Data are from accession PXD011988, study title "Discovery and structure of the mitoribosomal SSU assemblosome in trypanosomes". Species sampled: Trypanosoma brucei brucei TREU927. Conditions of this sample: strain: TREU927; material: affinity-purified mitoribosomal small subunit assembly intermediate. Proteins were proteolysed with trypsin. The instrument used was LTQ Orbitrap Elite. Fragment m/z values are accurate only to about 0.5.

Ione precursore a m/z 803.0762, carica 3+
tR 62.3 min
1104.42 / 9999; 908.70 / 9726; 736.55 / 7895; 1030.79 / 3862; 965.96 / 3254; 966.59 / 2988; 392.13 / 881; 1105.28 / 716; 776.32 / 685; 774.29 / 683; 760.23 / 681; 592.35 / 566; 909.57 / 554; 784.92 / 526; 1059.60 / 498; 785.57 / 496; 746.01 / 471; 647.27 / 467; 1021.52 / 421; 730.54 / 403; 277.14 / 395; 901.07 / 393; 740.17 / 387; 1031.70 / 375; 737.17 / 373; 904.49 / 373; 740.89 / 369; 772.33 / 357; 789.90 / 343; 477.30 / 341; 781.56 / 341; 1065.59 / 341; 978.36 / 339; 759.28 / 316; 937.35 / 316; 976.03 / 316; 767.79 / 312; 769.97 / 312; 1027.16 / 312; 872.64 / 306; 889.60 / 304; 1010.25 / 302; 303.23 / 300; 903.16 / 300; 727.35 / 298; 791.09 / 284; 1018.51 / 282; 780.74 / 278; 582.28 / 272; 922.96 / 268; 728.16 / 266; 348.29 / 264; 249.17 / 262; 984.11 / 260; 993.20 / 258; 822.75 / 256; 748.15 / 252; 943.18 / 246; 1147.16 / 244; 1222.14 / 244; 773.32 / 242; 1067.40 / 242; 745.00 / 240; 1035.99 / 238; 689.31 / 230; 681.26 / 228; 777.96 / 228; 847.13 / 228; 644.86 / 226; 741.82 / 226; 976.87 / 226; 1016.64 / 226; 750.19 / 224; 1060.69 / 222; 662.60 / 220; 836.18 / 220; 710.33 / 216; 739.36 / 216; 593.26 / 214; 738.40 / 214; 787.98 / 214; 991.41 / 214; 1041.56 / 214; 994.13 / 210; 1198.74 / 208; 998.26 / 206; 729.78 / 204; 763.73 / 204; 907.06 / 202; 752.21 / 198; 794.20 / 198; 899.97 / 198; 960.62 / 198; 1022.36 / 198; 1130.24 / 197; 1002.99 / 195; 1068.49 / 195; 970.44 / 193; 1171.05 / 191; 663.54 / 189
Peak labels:
* 908.70 = y16^2+
* 965.96 = y17^2+
* 1030.79 = y18^2+
* 1104.42 = y19^2+
* 736.55 = y19^3+
* 348.29 = b3
* 477.30 = b4
* 592.35 = b5
* 689.31 = b6
* 593.26 = b5 13C
Candidate: SIFEDPEASDNDRFVALQLIK (prob. 0.90)
Mods: none
Elemental formula: C107H167N27O36
Theoretical neutral mass: 2406.2067 Da
Precursor error: +0.0 ppm
Bond coverage: 5 of 20
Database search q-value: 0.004
Protein: fumarate hydratase (Tb11.02.2700, Q385R3)
Location: 86-106
Organism: Trypanosoma brucei
Measured neutral mass: 2406.207 Da
Order not shown by the fragments: S1-I2, E7-K21